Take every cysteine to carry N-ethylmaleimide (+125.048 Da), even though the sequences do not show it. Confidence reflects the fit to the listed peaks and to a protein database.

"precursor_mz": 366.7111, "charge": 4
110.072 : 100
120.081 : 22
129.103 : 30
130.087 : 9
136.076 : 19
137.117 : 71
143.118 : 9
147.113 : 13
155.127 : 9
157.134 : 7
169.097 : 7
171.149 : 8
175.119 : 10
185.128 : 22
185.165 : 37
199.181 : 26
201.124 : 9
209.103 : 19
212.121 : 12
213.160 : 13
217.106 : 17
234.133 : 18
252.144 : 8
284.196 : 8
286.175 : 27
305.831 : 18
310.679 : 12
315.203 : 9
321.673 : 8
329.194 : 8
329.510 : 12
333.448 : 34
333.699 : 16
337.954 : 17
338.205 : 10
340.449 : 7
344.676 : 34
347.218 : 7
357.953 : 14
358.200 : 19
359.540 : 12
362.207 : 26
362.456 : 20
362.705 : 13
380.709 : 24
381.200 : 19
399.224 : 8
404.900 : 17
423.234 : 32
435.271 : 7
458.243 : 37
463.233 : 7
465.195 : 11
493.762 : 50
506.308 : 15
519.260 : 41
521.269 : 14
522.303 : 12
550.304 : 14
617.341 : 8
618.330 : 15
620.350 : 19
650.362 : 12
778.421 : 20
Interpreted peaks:
Imm-H	110.072
y1	185.128
int. AH	209.103
y3++	212.121
b2-H2O	234.133
b2	252.144
y2	286.175
y7+++	305.831
y8+++	329.510
y11++++	337.954
y11++++ 13C	338.205
b3-H2O	347.218
parent-H2O++++	362.207
parent-NH3++++	362.456
parent-NH3++++ 13C	362.705
y6-H2O++	380.709
y6-NH3++	381.200
b7-NH3++	399.224
y10+++	404.900
y3	423.234
int. LIAH	435.271
y7++	458.243
y8++	493.762
y4	522.303
y9++	550.304
y5	650.362
y6	778.421
Top hit: DK(+8.01)LIAHQQVHTR(+10.01) (confidence 99%)
Modifications: a heavy SILAC label on K2 and a heavy SILAC label on R12
Molecular formula: C50[13C]12H104N16[15N]6O18
Calculated mass: 1462.8124 Da
Cleavages seen: 11 of 11
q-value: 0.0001
Protein's organism: Drosophila melanogaster
Residues whose order the peaks leave open: none

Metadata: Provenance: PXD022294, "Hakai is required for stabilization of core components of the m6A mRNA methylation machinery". Origin (species): Drosophila melanogaster. Sample conditions: strain: S2R+; material: cells; silac mix: Hakai knockdown (heavy) vs lacZ control knockdown (light), forward. Digestion protease: trypsin. The measurements used Q Exactive Plus as the mass spectrometer and HCD for fragmentation.